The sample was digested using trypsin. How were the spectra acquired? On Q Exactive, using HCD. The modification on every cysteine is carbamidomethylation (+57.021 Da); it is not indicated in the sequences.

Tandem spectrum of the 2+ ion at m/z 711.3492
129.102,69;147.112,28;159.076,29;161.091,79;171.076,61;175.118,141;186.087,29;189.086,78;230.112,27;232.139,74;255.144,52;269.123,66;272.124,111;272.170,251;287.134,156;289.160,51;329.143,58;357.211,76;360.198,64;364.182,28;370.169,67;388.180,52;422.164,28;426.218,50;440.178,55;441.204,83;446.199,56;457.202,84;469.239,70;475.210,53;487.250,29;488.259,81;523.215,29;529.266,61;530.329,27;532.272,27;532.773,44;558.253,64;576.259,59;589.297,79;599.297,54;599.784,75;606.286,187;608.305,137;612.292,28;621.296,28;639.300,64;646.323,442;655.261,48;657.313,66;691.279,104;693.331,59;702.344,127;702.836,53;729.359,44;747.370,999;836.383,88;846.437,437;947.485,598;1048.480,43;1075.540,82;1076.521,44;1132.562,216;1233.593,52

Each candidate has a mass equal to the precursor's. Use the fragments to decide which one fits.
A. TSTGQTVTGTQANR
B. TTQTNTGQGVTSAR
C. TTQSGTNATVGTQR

Option A.

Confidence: 99%
Assigned peaks:
159.076  internal TG
161.091  a2
171.076  b2-H2O
175.118  y1
186.087  internal GQ
189.086  b2
230.112  internal QT
269.123  internal TGQ-H2O
272.124  b3-H2O
287.134  internal TGQ
289.160  y2
329.143  b4-H2O
360.198  y3
388.180  internal TGQT
457.202  b5-H2O
475.210  b5
488.259  y4
529.266  y10-H2O++
558.253  b6-H2O
576.259  b6
589.297  y5
608.305  y12-H2O++
646.323  y6
657.313  b7-H2O
702.344  parent-H2O++
702.836  parent-NH3++
729.359  y7-H2O
747.370  y7
846.437  y8
947.485  y9
1075.540  y10
1132.562  y11